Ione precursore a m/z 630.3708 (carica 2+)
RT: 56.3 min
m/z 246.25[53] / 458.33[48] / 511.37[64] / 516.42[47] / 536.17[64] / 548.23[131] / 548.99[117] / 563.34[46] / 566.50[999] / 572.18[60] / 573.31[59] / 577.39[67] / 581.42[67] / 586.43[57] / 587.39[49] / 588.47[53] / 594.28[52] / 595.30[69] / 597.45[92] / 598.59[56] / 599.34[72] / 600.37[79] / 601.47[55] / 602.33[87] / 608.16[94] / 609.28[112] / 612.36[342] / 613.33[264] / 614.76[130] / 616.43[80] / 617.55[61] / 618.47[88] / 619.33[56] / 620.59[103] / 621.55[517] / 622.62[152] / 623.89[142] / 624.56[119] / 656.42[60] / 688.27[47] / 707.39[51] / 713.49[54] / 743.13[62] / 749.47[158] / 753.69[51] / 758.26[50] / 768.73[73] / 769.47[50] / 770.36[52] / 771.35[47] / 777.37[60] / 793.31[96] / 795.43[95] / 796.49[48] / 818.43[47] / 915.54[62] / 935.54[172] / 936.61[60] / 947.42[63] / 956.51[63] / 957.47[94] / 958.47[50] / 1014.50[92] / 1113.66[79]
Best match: GAPVSVYQLVVK
Posterior probability: 99%
Error: -1.2 ppm | From protein: Receptor-type tyrosine-protein phosphatase T (Ptprt, Q99M80) | Location: 622-633 | Species: Mus musculus | Precursor neutral mass: 1258.727 Da | Residues the ladder does not order: P3-V4, S5-V6, V11-K12
Matched peaks: 246.25 y2; 458.33 y4; 511.37 b6; 566.50 y10++; 586.43 y5; 602.33 y11++; 621.55 precursor-H2O++; 656.42 b7-H2O; 749.47 y6; 915.54 b9; 935.54 y8; 936.61 y8 iso1; 1014.50 b10

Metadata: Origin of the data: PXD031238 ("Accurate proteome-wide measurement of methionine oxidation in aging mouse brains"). The sample was taken from Mus musculus. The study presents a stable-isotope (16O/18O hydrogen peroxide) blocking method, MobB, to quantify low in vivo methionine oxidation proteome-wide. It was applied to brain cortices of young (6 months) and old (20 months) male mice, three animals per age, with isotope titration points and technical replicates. Sample details: strain: C57BL/6; material: brain cortex. Protease: trypsin. Instrument: Orbitrap Fusion Lumos; fragmentation: CID. Fragment masses are of low resolution, good to about 0.5 m/z.